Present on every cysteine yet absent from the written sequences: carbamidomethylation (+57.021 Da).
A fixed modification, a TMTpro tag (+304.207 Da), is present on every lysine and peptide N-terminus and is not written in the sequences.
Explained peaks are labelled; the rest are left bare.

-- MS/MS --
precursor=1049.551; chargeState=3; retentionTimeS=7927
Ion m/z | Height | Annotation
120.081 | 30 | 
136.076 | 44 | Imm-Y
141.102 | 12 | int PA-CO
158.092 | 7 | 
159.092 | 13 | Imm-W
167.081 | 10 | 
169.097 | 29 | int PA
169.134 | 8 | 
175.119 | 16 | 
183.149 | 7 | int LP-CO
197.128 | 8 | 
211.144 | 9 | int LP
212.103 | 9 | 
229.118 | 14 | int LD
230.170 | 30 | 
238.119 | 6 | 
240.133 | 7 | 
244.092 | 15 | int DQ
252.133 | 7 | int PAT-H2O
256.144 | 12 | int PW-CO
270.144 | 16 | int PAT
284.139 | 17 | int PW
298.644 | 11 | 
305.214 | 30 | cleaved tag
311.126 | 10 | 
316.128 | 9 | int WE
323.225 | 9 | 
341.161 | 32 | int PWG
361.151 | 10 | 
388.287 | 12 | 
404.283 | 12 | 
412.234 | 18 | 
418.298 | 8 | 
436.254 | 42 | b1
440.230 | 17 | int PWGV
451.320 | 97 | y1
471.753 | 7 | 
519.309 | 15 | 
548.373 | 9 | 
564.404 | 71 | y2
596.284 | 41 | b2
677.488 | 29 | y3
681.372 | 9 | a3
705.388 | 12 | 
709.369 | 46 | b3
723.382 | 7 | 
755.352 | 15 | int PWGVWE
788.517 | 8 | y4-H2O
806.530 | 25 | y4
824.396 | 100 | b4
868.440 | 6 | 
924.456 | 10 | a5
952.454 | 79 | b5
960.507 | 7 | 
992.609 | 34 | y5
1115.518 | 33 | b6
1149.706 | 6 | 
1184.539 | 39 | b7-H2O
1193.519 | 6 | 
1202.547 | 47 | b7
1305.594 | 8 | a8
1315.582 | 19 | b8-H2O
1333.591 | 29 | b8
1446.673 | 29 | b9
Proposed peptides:
1. MCLDQYSMLPATPWGVWEIIK [secure, 99%]
Elemental formula: C133[13C]14H226N28[15N]4O37S3
Organism: Mus musculus

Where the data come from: Source organism: Mus musculus. The digesting enzyme was trypsin. Acquisition instrument: Orbitrap Fusion Lumos.